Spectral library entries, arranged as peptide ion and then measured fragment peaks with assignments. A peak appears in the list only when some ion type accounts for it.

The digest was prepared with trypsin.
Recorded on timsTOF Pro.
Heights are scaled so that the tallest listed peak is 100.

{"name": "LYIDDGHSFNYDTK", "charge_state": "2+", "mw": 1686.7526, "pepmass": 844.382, "peaks": {"248.157": [2, "y2"], "249.157": [3, "a2"], "277.154": [3, "b2"], "505.263": [2, "b4"], "526.246": [1, "y4"], "592.260": [2, "y10 2+"], "640.294": [1, "y5"], "649.766": [6, "y11 2+"], "786.381": [4, "a7"], "814.373": [3, "b7"], "874.390": [8, "y7"], "1011.454": [2, "y8"], "1068.477": [2, "y9"], "1162.504": [2, "b10"], "1163.511": [2, "b10 isotope"], "1183.507": [1, "y10"], "1298.535": [2, "y11"], "1393.589": [2, "y12-H2O"], "1411.609": [18, "y12"], "1440.600": [2, "b12"], "1687.755": [100, "parent"]}}
Assignment confidence: confident